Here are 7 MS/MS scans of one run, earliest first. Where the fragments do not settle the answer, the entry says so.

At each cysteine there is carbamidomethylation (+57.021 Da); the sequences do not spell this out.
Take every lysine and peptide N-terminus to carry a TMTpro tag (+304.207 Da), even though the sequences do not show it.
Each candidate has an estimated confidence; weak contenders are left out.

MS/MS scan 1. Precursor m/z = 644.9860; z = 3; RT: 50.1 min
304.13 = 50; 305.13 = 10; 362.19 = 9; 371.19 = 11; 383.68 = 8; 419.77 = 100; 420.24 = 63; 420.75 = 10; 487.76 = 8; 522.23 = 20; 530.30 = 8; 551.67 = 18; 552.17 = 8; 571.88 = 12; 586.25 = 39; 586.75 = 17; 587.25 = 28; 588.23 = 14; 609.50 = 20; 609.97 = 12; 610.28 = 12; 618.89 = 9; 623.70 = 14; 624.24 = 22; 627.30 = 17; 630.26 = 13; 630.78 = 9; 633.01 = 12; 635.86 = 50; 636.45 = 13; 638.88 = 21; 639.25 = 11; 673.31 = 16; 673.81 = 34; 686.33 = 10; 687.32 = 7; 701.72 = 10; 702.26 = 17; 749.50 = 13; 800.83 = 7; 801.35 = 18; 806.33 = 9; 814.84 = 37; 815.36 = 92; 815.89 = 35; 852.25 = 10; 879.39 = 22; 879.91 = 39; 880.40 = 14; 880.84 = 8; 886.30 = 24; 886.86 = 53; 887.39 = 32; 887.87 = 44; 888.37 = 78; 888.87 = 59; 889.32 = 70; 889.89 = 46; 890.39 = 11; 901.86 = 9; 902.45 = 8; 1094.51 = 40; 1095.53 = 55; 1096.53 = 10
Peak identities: 304.13 y(2) +ER; 530.30 y(4) +PE; 686.33 y(6) +VG; 1094.51 y(10); 362.19 b(3)++ +FRD; 419.77 b(4)++ +D; 624.24 b(8)++; 673.81 b(9)++ +V; 702.26 b(10)++ +G; 815.36 b(12)++ +PE; 879.91 b(13)++ +E; 638.88 parent-H2O+++
Best candidate: FRDDGTSYVGPEER isolated at M+1
Reliability: confident, 99%
Modified residues: only the fixed ones; Intensity explained: 28%; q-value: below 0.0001; From protein: Zinc finger CGNR domain-containing protein (KY5_6015c, A0A291QHW1); Location: 99-112; Organism: Streptomyces formicae

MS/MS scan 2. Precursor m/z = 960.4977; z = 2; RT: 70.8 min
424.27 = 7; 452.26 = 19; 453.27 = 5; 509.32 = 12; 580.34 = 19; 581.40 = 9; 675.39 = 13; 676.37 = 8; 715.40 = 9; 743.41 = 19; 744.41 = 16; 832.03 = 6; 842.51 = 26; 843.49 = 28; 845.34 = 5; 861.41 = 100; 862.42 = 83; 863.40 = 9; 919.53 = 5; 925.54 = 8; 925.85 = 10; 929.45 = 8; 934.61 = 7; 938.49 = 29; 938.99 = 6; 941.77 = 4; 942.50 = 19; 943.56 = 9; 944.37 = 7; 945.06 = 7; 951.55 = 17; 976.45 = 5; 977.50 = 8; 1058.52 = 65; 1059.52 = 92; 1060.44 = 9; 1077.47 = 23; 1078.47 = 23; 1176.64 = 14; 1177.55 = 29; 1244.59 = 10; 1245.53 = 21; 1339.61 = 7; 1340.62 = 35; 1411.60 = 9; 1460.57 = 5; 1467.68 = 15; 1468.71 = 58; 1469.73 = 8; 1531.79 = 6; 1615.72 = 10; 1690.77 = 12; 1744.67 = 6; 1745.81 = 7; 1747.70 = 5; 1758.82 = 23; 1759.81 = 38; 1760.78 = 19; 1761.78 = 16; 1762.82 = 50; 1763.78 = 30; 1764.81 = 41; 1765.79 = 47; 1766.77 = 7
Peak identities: 675.39 y(6); 861.41 y(8) +GE; 976.45 y(9) +D; 1077.47 y(10) +T; 1176.64 y(11) +V; 1339.61 y(12) +Y; 1467.68 y(14) +GA; 452.26 b(1) +F; 509.32 b(2) +G; 580.34 b(3) +A; 743.41 b(4) +Y; 842.51 b(5) +V; 1058.52 b(7) +TD; 1244.59 b(9) +GE; 843.49 y(8)-H2O; 1059.52 y(10)-H2O; 925.54 b(6)-H2O; 424.27 a(1); 715.40 a(4); 453.27 b(1) isotope; 581.40 b(3) isotope
Best candidate: FGAYVTDGETNATLR isolated at M+1
Reliability: fairly confident, 85%
Other possibilities: FGAYVTDGETN(deam)ATLR, doubtful, 15%
Modified residues: only the fixed ones; Intensity explained: 39%; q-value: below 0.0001; From protein: DNA topoisomerase 1 (topA, A0A291QD26); Location: 845-859; Organism: Streptomyces formicae

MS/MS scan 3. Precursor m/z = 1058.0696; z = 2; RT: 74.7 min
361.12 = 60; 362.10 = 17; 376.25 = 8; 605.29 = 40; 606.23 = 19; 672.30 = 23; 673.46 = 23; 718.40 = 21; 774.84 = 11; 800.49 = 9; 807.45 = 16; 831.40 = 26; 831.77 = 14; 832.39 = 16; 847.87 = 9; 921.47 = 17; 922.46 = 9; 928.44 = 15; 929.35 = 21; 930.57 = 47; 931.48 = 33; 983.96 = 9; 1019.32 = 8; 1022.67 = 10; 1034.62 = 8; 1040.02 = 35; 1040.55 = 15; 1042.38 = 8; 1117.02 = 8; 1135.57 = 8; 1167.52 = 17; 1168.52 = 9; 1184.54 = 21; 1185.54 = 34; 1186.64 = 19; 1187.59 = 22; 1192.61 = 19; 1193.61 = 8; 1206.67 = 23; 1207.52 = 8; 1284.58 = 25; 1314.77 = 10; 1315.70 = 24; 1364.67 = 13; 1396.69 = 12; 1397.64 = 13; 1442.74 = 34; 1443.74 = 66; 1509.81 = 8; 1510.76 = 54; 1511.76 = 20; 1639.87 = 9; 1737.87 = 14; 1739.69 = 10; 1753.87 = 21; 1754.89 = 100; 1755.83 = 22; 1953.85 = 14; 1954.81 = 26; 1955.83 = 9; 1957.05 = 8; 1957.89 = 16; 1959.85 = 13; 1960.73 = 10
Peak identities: 361.12 y(2) +WR; 672.30 y(5) +PVD; 800.49 y(6) +Q; 928.44 y(8) +GA; 1185.54 y(10) +QQ(deam); 1284.58 y(11) +V; 1397.64 y(12) +L; 1510.76 y(13) +L; 1739.69 y(15) +ND; 376.25 b(1) +A; 605.29 b(3) +ND; 718.40 b(4) +L; 831.40 b(5) +L; 930.57 b(6) +V; 1187.59 b(8) +QQ(deam); 1315.70 b(10) +GA; 1443.74 b(11) +Q; 1639.87 b(13) +PV; 1754.89 b(14) +D; 1167.52 y(10)-H2O; 1040.55 b(7)-H2O; 1737.87 b(14)-NH3; 362.10 y(2) isotope; 606.23 b(3) isotope; 931.48 b(6) isotope; 1186.64 y(10) isotope; 1511.76 y(13) isotope; 1755.83 b(14) isotope
Best candidate: ANDLLVQQ(deam)GAQPVDWR
Reliability: leaning, 65%
Other possibilities: ANDLLVQ(deam)QGAQPVDWR, doubtful, 20%
From protein: Uracil-DNA glycosylase (ung, A0A291Q3C2); Location: 208-223; Organism: Streptomyces formicae

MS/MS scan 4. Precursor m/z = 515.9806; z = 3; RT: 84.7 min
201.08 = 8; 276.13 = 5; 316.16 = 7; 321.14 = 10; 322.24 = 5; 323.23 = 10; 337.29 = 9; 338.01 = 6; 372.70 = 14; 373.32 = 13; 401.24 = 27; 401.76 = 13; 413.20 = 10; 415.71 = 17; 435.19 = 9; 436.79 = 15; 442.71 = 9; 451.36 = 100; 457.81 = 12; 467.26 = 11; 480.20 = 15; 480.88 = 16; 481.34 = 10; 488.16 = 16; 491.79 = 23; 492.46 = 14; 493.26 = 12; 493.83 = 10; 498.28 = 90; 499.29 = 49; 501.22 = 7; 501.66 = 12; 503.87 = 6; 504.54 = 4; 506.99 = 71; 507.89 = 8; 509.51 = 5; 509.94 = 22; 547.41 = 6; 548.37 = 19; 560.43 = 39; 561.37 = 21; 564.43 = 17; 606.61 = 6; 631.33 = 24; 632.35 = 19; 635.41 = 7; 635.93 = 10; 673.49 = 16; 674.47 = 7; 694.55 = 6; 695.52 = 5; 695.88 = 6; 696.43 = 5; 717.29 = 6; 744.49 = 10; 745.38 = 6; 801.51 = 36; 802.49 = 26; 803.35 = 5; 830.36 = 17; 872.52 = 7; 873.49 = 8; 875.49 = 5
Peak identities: 276.13 y(2) +TR; 413.20 y(3) +H; 631.33 y(5) +AF; 316.16 y(5)++; 372.70 y(6)++ +I; 872.52 y(8) +AG; 436.79 y(8)++; 673.49 b(4); 457.81 b(7)++ +AGI; 635.41 b(10)++ +AFH; 401.24 y(7)++ or b(6)++; 560.43 b(3) or y(4); 744.49 y(6) or b(5); 801.51 y(7) or b(6); 509.94 parent-H2O+++; 674.47 b(4) isotope
Best candidate: AAILAGIAFHTR isolated at M+1
Reliability: confident, 99%
Modified residues: only the fixed ones; Intensity explained: 25%; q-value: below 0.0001; From protein: Homoserine dehydrogenase (KY5_5472, A0A291QFA9); Location: 207-218; Organism: Streptomyces formicae

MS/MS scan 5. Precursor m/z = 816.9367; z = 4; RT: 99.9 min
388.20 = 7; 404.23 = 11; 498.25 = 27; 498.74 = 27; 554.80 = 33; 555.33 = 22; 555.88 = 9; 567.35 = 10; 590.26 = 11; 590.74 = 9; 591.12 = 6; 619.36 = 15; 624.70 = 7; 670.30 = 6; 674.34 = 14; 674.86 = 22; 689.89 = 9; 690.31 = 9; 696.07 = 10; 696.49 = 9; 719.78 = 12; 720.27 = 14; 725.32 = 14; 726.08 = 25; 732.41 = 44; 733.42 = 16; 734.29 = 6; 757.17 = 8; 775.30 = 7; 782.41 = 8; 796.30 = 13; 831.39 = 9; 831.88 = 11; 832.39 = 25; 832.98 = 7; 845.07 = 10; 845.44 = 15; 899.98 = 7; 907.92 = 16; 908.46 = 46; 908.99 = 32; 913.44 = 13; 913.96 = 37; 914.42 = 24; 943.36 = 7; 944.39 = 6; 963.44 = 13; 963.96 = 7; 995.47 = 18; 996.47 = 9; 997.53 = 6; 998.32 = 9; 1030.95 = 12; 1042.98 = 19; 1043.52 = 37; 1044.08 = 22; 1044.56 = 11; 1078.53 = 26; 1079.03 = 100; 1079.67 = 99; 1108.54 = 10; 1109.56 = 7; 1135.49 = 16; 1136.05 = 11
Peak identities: 732.41 y(6); 831.39 y(7) +V; 775.30 y(11)++; 913.96 y(13)++ +YN; 963.44 y(14)++ +V; 1043.52 y(15)++ +C; 1079.03 y(16)++ +A; 1135.49 y(17)++ +I; 404.23 b(1) +V; 567.35 b(2) +Y; 696.49 b(3) +E; 995.47 b(6) +GNQ; 1108.54 b(7) +I; 908.46 b(13)++; 943.36 b(14)++ +A; 554.80 b(7)++ or y(12)+++; 733.42 y(6) isotope; 996.47 b(6) isotope; 1109.56 b(7) isotope
Best candidate: VYEGNQIACVYNVADKVTEDLVR isolated at M+1
Reliability: fairly confident, 95%
Modified residues: only the fixed ones; Intensity explained: 39%; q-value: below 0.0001; From protein: UDP-N-acetylmuramoylalanine--D-glutamate ligase (murD, A0A291Q6L4); Location: 217-239; Organism: Streptomyces formicae

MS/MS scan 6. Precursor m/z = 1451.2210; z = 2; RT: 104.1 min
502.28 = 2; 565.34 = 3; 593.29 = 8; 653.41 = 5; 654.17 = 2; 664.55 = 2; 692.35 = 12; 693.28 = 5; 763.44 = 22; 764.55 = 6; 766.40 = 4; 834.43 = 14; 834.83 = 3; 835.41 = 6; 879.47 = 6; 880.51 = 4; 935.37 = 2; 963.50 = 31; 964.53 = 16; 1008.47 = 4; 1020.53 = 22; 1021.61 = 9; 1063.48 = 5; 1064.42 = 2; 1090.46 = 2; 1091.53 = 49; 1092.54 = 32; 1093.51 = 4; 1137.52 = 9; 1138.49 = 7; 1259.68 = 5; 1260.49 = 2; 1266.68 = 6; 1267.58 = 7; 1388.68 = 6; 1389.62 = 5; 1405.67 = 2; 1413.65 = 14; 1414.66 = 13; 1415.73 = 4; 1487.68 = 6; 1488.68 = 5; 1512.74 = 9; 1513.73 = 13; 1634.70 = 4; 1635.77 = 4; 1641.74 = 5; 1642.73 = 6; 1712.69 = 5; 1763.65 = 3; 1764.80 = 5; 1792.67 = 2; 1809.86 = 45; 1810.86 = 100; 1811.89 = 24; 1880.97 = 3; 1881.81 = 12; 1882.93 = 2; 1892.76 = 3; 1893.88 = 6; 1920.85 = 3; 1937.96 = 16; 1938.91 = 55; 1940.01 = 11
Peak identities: 653.41 y(5); 766.40 y(6) +L; 879.47 y(7) +L; 1008.47 y(8) +E; 1137.52 y(9) +E; 1266.68 y(10) +E; 1413.65 y(11) +F; 1512.74 y(12) +V; 1641.74 y(13) +E; 1712.69 y(14) +A; 1809.86 y(15) +P; 1880.97 y(16) +A; 1937.96 y(17) +G; 593.29 b(3) +AGC; 692.35 b(4) +V; 763.44 b(5) +A; 834.43 b(6) +A; 963.50 b(7) +E; 1020.53 b(8) +G; 1091.53 b(9) +A; 1259.68 b(11) +PA; 1388.68 b(12) +E; 1487.68 b(13) +V; 1634.70 b(14) +F; 1892.76 b(16) +EE; 1920.85 y(17)-NH3; 565.34 a(3); 1063.48 a(9); 693.28 b(4) isotope; 764.55 b(5) isotope; 880.51 y(7) isotope; 964.53 b(7) isotope; 1021.61 b(8) isotope; 1092.54 b(9) isotope; 1138.49 y(9) isotope; 1260.49 b(11) isotope; 1389.62 b(12) isotope; 1414.66 y(11) isotope; 1488.68 b(13) isotope; 1635.77 b(14) isotope; 1642.73 y(13) isotope
Best candidate: AGCVAAEGAPAEVFEEELLSEVYR isolated at M+1
Reliability: confident, 99%
Modified residues: only the fixed ones; Intensity explained: 61%; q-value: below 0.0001; From protein: Heme ABC transporter, ATPase component HmuV (KY5_2272, A0A291Q674); Location: 236-259; Organism: Streptomyces formicae

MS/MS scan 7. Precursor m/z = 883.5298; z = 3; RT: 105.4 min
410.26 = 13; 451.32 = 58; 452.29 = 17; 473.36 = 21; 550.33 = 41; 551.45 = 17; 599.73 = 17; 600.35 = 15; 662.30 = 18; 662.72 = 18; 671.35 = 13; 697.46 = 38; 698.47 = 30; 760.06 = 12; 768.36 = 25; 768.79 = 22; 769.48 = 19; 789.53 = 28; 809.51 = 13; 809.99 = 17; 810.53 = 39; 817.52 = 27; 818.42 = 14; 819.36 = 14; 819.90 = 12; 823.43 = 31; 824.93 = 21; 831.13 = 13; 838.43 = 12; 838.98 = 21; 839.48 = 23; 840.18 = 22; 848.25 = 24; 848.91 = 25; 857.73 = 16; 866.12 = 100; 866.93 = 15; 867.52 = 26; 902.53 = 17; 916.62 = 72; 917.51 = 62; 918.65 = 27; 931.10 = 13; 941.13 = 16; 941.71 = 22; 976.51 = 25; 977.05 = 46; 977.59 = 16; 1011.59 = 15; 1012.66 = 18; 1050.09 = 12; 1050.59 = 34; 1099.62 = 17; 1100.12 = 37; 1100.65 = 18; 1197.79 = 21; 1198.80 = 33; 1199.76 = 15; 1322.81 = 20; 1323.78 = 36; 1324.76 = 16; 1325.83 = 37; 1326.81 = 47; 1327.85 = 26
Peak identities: 451.32 y(1) +K; 550.33 y(2) +V; 697.46 y(3) +F; 768.36 y(4) +A; 1011.59 y(6) +GW; 1322.81 y(9) +PLT; 817.52 b(5); 1197.79 b(9); 599.73 b(9)++; 1326.81 b(10) +Q(deam); 848.25 b(14)++; 941.13 b(15)++ +W; 977.05 b(16)++ +A; 1050.59 b(17)++ +F; 1100.12 b(18)++ +V; 760.06 b(12)-H2O++; 810.53 b(13)-H2O++; 838.98 b(14)-H2O++; 789.53 a(5); 916.62 b(6) or y(14)++; 452.29 y(1) isotope; 551.45 y(2) isotope; 1327.85 b(10) isotope
Best candidate: VLTAQVPAIQ(deam)PLTGWAFVK
Reliability: tentative, 60%
Other possibilities: VLTAQ(deam)VPAIQPLTGWAFVK, doubtful, 25%
From protein: DUF2267 domain-containing protein (KY5_7555, A0A291QM81); Location: 72-90; Organism: Streptomyces formicae

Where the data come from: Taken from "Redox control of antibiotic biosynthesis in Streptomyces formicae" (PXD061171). Origin (species): Streptomyces formicae. Experimental condition: material: whole-cell biomass; medium: SFM agar; time: 5 days growth. Proteolytic enzyme: trypsin. Data were collected with CID fragmentation on Orbitrap Eclipse. MS2 resolution: low (0.5 m/z tolerance).